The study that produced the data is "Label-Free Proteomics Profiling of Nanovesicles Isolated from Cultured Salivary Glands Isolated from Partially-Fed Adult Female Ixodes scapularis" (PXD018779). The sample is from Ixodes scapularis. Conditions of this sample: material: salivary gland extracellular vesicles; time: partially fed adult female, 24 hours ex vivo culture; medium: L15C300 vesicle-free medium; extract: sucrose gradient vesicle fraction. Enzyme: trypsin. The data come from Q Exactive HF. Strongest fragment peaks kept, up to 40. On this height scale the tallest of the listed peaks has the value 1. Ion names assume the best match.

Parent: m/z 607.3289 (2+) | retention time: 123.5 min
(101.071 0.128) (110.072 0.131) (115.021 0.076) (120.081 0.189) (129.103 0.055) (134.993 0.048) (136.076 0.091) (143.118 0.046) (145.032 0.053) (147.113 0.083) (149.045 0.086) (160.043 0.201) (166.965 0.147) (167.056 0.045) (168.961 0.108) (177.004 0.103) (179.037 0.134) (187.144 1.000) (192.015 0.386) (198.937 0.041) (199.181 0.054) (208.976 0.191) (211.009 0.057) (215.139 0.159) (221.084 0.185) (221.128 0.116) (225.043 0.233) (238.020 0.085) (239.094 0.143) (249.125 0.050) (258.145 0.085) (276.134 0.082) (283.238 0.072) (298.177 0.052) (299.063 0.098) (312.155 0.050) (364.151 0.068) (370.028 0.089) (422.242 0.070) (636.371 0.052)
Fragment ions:
y1 147.113
y3 422.242
y5 636.371
b2 215.139
y1-H2O 129.103
y2-NH3 258.145
b3-H2O 298.177
a2 187.144
int(TFD) 364.151
immonium Q 101.071
immonium F 120.081
Suggested sequence: TITFDTLFQK
Probability: 90%
Competing matches: none close
Formula: C57H88N12O17 | Explained intensity: 38% | Cleavages seen: 4 of 9 | From protein: Uncharacterized protein (IscW_ISCW009032, B7Q381) | Residues: 2996-3005 | Taxon: Ixodes scapularis | Neutral mass: 1212.643 Da | Order not fixed by the main ion series: T1-I2, T3-D5, T6-L7, F8-Q9